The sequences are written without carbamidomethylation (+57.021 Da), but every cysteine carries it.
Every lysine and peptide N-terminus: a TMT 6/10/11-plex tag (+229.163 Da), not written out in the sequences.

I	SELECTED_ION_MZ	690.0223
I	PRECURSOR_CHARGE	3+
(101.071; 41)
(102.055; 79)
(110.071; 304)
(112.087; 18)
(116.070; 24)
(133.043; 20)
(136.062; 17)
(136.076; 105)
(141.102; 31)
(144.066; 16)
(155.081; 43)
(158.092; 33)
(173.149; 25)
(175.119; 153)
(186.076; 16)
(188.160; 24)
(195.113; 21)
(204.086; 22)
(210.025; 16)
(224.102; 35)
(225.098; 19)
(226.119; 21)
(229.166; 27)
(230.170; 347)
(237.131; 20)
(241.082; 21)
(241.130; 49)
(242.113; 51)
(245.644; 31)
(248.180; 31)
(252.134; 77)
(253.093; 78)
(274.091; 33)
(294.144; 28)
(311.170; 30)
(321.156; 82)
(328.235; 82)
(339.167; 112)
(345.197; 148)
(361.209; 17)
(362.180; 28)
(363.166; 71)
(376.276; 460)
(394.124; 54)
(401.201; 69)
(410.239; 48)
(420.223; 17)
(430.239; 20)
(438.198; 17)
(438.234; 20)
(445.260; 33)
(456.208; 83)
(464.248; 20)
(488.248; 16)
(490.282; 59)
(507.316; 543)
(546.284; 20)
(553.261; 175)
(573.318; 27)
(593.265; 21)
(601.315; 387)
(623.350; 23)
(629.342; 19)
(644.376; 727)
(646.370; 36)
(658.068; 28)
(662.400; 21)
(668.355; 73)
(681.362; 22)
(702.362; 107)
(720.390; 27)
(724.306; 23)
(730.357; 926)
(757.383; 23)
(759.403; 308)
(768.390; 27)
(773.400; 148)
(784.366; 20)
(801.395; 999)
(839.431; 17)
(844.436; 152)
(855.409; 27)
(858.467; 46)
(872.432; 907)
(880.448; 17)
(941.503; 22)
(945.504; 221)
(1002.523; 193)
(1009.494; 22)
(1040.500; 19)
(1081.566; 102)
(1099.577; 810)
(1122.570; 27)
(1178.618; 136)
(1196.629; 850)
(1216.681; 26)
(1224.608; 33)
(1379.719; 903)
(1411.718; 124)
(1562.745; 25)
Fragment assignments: 101.071 -> Q immonium | 102.055 -> E immonium | 110.071 -> H immonium | 155.081 -> internal PG | 195.113 -> internal PP | 224.102 -> internal PGS-H2O | 225.098 -> internal DH-CO | 230.170 -> cleaved tag | 242.113 -> internal PGS | 252.134 -> internal PPG | 253.093 -> internal DH | 339.167 -> internal PPGS | 345.197 -> b1 | 376.276 -> y1 | 438.234 -> internal PPGSV | 445.260 -> a2 | 456.208 -> internal PGSVD | 464.248 -> y6-H2O^2 | 507.316 -> y2 | 553.261 -> internal PPGSVD | 573.318 -> a3 | 593.265 -> internal PGSVDH | 601.315 -> b3 | 644.376 -> y3 | 702.362 -> a4 | 730.357 -> b4 | 759.403 -> y4 | 773.400 -> a5 | 784.366 -> b5-NH3 | 801.395 -> b5 | 844.436 -> a6 | 855.409 -> b6-NH3 | 858.467 -> y5 | 872.432 -> b6 | 945.504 -> y6 | 1002.523 -> y7 | 1081.566 -> y8-H2O | 1099.577 -> y8 | 1178.618 -> y9-H2O | 1196.629 -> y9
Peptide: DQQEAAPPGSVDHMK
Est. probability: 0.99
Mods: only the fixed ones
Bonds covered: 13 of 14
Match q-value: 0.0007
Organism: Homo sapiens
Precursor neutral mass: 2067.045 Da
Stretches of unproven order: none

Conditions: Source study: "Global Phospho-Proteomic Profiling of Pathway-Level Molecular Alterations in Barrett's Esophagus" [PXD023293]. Origin (species): Homo sapiens. Conditions of this sample: material: esophageal biopsy; multiplexed: Barrett's esophagus, paired adjacent normal and non-Barrett's control biopsies. The proteins had been digested by trypsin. MS instrument: Q Exactive HF-X. Fragment m/z values are singly charged equivalents where a charge could be assigned, and as recorded otherwise.